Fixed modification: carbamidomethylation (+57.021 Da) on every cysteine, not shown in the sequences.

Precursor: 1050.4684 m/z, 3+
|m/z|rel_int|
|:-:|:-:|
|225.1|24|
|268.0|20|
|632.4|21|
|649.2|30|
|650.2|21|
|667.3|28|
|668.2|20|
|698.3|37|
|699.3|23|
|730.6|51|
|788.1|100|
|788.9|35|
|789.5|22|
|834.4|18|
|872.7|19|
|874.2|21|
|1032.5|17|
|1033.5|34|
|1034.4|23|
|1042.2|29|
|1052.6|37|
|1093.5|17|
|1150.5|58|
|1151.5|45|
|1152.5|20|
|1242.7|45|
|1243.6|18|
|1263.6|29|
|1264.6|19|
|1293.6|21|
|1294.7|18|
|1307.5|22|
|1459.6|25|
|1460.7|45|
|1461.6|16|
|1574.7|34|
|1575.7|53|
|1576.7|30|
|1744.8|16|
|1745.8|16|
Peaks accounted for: nothing assigned
Candidates, best first: no peptide assigned
Neutral mass: 3148.383 Da

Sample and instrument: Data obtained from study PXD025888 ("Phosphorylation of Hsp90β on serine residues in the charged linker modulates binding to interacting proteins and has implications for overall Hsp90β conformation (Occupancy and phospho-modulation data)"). In terms of species, the sample is from Homo sapiens. Acquisition instrument: Orbitrap Fusion. Expect fragment mass errors of up to 0.5 m/z.